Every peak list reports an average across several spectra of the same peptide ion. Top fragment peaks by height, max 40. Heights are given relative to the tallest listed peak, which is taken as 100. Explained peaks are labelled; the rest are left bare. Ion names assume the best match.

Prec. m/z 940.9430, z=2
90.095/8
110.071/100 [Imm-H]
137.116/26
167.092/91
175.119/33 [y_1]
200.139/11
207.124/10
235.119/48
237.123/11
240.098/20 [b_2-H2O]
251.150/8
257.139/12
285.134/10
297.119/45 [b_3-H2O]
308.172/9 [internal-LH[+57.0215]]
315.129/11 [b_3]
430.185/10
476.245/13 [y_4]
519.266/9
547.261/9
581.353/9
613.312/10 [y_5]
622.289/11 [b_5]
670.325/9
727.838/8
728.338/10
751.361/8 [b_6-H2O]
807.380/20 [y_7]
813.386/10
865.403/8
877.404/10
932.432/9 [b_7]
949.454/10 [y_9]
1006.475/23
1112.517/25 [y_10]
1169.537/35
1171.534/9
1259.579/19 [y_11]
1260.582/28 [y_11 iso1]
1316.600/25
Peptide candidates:
1) EQGLH[+57.0215]FYAAGHHATER [80%]
2) EQGLHFYAAGHH[+57.0215]ATER [5%]
3) E[+57.0215]QGLHFYAAGHHATER [5%]
Taxon: Escherichia coli

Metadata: Sampled organism(s): Escherichia coli. Tandem mass spectra were obtained by HCD.